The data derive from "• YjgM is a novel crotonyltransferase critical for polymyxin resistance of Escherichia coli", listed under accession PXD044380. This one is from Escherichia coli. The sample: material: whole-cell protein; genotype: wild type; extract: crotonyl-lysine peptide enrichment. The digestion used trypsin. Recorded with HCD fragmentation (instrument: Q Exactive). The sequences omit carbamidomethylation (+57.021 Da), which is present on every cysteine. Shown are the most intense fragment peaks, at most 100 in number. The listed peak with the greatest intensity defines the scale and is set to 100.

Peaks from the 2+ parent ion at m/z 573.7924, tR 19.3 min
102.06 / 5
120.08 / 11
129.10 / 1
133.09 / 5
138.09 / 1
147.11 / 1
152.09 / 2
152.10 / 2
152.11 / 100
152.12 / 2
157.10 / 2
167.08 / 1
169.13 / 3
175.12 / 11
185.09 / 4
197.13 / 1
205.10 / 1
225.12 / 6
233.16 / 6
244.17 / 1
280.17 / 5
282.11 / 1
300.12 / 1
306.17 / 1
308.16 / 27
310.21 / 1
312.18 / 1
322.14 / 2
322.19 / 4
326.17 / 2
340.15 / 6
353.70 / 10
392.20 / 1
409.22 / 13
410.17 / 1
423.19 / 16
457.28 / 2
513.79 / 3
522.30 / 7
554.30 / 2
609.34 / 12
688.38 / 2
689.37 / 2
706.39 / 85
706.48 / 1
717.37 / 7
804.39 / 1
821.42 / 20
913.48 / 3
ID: EK[Crotonyl]DPSLSFR
Probability correct: 99%
Modified residues: crotonylation on K2; Chemical formula: C51H79N13O17; Explained intensity: 58%; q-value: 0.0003; Taxon: Escherichia coli; Observed mass: 1145.570 Da; Order not shown by the fragments: E1-K2
Fragment ions: y6 at 706.39 | b2-H2O at 308.16 | y7 at 821.42 | b3-H2O at 423.19 | y3 at 409.22 | y5 at 609.34 | F immonium at 120.08 | y1 at 175.12 | y6++ at 353.70 | y4 at 522.30 | a1 at 102.06 | y2 at 322.19 | internal PS at 185.09 | b2 at 326.17 | y6-H2O at 688.38 | internal PS-CO at 157.10 | y3-NH3 at 392.20 | internal DPS-H2O at 282.11 | internal PS-H2O at 167.08 | y7-NH3 at 804.39 | internal DPS at 300.12